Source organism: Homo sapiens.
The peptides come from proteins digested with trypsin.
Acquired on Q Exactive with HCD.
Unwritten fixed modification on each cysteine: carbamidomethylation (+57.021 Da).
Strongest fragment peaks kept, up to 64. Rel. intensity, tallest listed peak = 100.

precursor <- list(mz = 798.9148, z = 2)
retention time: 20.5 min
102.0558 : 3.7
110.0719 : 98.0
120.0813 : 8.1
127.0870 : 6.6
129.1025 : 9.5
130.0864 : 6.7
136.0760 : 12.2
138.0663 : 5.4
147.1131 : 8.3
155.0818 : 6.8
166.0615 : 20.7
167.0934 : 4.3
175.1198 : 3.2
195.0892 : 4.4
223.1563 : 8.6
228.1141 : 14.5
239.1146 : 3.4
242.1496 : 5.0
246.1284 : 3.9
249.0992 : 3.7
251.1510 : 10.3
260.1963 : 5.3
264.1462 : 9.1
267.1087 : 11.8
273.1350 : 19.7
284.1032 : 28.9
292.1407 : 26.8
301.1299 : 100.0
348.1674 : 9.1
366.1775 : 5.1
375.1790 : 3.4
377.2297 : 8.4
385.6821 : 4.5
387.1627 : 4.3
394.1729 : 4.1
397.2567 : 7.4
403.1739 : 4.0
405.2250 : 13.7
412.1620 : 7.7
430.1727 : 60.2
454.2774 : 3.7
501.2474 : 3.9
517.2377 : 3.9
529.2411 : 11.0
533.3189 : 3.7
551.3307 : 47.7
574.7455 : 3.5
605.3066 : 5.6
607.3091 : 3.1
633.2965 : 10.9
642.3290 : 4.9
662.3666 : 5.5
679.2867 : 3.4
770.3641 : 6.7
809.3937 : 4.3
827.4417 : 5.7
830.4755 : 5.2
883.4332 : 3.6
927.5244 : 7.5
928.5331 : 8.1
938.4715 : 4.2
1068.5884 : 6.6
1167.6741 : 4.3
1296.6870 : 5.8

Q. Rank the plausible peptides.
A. YHEVLQFEPGHIK (confidence 99%)

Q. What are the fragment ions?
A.
  102.06 immonium E
  110.07 immonium H
  120.08 immonium F
  127.09 int PG-28
  129.10 y1-18
  130.09 y1-17
  136.08 immonium Y
  147.11 y1
  155.08 int PG
  167.09 int GH-28
  195.09 int GH
  223.16 int HI-28
  239.11 int HE-28
  242.15 int LQ
  249.10 int HE-18
  251.15 int HI
  260.20 y2
  267.11 int HE
  273.14 a2
  292.14 int PGH
  301.13 b2
  348.17 int HEV-18
  366.18 int HEV
  397.26 y3
  405.23 int PGHI
  412.16 b3-18
  430.17 b3
  454.28 y4
  501.25 a4
  529.24 b4
  551.33 y5
  642.33 b5
  662.37 y6-18
  827.44 y7
  938.47 y8-17
  1068.59 y9
  1296.69 y11

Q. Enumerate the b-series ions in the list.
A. b2, b3, b4 and b5.

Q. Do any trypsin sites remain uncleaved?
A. It has none.